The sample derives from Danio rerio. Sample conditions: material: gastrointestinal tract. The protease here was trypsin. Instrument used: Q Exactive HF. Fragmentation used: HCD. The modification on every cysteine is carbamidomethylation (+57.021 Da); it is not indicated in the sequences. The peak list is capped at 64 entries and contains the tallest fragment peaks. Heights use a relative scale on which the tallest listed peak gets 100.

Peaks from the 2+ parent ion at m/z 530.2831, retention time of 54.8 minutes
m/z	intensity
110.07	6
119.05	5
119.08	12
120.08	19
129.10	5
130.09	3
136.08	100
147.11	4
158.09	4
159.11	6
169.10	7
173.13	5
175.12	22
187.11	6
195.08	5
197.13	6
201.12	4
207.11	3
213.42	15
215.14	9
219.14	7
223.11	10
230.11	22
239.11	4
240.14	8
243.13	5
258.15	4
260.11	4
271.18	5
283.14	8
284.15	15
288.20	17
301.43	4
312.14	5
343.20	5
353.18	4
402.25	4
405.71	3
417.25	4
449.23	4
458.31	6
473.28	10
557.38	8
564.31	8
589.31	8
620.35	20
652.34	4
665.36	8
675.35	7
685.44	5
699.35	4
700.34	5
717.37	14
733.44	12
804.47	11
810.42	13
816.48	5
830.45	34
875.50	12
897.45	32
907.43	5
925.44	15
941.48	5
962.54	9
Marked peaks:
| m/z | ion |
|---|---|
| 158.09 | y1-NH3 |
| 175.12 | y1 |
| 230.11 | b2 |
| 271.18 | y2-NH3 |
| 288.20 | y2 |
| 343.20 | b3 |
| 589.31 | y4 |
| 699.35 | y5-H2O |
| 700.34 | y5-NH3 |
| 717.37 | y5 |
| 830.45 | y6 |
| 941.48 | y7-NH3 |
Interpretation: TQLQDWIR (confidence 99%)
Modified residues: none
Error: +0.7 ppm
Backbone bonds with an ion: 5 of 7
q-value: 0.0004
Neutral mass: 1058.552 Da
Residues the ladder does not order: T1-Q2, D5-W6